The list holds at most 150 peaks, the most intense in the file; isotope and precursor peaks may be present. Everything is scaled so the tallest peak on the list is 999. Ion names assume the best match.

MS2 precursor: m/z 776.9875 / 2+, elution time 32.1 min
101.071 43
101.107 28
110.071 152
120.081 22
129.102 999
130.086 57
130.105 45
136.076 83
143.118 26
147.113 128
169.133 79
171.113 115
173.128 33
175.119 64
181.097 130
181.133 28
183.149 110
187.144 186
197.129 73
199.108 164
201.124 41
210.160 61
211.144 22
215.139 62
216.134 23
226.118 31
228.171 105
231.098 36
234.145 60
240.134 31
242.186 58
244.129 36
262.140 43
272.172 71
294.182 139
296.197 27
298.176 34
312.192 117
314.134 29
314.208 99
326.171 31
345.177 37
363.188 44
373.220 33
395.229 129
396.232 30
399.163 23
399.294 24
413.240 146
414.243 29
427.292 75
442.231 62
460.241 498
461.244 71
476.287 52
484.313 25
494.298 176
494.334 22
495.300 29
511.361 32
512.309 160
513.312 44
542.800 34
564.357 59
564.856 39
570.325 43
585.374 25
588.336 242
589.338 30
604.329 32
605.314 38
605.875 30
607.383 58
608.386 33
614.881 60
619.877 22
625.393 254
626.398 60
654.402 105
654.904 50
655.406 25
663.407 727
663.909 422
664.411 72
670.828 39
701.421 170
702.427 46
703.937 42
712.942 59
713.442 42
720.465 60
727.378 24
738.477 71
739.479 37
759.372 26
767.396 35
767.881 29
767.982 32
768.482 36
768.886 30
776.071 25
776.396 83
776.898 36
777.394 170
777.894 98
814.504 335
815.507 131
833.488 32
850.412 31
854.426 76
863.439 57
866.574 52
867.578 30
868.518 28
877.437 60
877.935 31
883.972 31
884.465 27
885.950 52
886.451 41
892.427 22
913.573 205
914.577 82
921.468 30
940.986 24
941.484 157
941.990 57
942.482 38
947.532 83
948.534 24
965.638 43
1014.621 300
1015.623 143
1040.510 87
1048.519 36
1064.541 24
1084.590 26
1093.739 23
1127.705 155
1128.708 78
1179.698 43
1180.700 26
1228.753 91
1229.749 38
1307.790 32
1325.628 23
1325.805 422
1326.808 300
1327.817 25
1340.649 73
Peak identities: 129.102 -> y1-H2O; 663.407 -> y12 2+; 460.241 -> y4; 663.909 -> y12 2+ isotope; 1325.805 -> y12; 814.504 -> y7; 1014.621 -> y9; 1326.808 -> y12 isotope; 625.393 -> int(PTLTVI); 588.336 -> y5; 913.573 -> y8; 701.421 -> y6; 199.108 -> int(PT); 512.309 -> int(PTLTV); 1127.705 -> y10; 413.240 -> int(PTLT); 1015.623 -> y9 isotope; 294.182 -> int(PTL-H2O); 815.507 -> y7 isotope; 181.097 -> int(PT-H2O); 147.113 -> y1; 312.192 -> int(PTL); 171.113 -> int(PT-CO); 228.171 -> b2; 654.402 -> y12-H2O 2+; 314.208 -> int(LTV); 1228.753 -> y11; 914.577 -> y8 isotope; 169.133 -> int(VP-CO); 1128.708 -> y10 isotope; 427.292 -> int(LTVI); 197.129 -> int(VP); 664.411 -> y12 2+ 2nd isotope; 461.244 -> y4 isotope; 442.231 -> y4-H2O; 210.160 -> b2-H2O; 626.398 -> int(PTLTVI) isotope; 614.881 -> y11 2+; 712.942 -> y13 2+; 564.357 -> y10 2+; 242.186 -> int(IK); 130.086 -> y1-NH3; 654.904 -> y12-H2O 2+ isotope; 702.427 -> y6 isotope; 130.105 -> y1-H2O isotope; 513.312 -> int(PTLTV) isotope; 363.188 -> y3; 570.325 -> y5-H2O; 965.638 -> b9; 262.140 -> y2; 703.937 -> b13 2+; 713.442 -> y13 2+ isotope; 201.124 -> int(TV); 564.856 -> y10 2+ isotope; 1229.749 -> y11 isotope; 345.177 -> y3-H2O; 244.129 -> y2-H2O; 768.482 -> p-NH3 2+; 298.176 -> int(VPT); 173.128 -> int(TV-CO); 767.982 -> p-H2O 2+; 1307.790 -> y12-H2O; 589.338 -> y5 isotope; 605.875 -> y11-H2O 2+; 414.243 -> int(PTLT) isotope; 314.134 -> int(PTD); 101.107 -> a1; 296.197 -> int(LTV-H2O); 1327.817 -> y12 2nd isotope; 655.406 -> y12-H2O 2+ 2nd isotope; 1093.739 -> b10; 211.144 -> b2-NH3
Possible identities:
1. KVPTLTVIIKPTDK, very strong, 99%
Modified residues: none | Calculated mass: 1551.9600 Da | Mass error: +0.3 ppm | Explained intensity: 69% | Bonds covered: 13 of 13 | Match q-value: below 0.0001 | Precursor neutral mass: 1551.960 Da
Likely interfering peptide: TIGDKWSYLQESK [z=2] - 215.139 -> b2; 234.145 -> y2; 604.329 -> y5; 767.396 -> y6; 854.426 -> y7; 1040.510 -> y8; 1064.541 -> b9; 1340.649 -> y11

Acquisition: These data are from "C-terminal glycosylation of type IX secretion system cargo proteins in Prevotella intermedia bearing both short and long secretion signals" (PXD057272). The sample analysed here came from Prevotella intermedia ATCC 25611 = DSM 20706. Sample conditions: strain: ATCC 25611; medium: brain-heart infusion and tryptic soy broth with hemin, vitamin K and cysteine; time: 24 h growth. Enzymatic digestion was performed using trypsin. Instrument: Orbitrap Fusion Lumos.